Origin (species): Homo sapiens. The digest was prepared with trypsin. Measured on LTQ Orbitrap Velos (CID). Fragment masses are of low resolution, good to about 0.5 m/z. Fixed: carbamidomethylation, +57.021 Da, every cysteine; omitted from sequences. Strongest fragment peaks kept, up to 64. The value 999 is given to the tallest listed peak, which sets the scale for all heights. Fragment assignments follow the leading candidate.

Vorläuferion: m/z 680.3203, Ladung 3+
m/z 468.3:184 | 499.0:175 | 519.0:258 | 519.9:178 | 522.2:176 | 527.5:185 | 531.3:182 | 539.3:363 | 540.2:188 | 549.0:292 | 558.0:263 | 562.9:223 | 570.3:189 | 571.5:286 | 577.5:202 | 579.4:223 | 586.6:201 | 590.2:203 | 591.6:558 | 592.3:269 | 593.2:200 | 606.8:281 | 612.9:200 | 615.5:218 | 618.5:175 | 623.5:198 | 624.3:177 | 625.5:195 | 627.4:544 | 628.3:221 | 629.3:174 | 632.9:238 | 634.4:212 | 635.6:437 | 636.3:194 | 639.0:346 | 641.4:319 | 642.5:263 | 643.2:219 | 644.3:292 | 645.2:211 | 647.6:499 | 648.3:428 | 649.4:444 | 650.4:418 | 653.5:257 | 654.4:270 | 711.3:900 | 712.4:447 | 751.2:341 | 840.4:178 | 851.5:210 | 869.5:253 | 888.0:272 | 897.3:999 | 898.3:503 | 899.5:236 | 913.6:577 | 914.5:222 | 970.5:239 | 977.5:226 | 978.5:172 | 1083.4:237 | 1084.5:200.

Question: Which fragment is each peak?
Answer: 468.3 = y4, 539.3 = y5 +A, 654.4 = y6 +D, 711.3 = y7 +G, 840.4 = y8 +E, 897.3 = y9 +G, 1083.4 = y11 +GE, 635.6 = y13(2+) +VS, 913.6 = y18(2+), 970.5 = y19(2+) +N, 647.6 = y19(3+), 869.5 = b8, 751.2 = b15(2+), 851.5 = b8-H2O, 712.4 = y7 iso1, 898.3 = y9 iso1, 1084.5 = y11 iso1

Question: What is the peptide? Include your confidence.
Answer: VNGHKFSVSGEGEGDATYGK [very strong, 99%]

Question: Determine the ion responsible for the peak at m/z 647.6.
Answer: At m/z 647.6: y19(3+), corresponding to the last 19 residues (NGHKFSVSGEGEGDATYGK), charge 3+.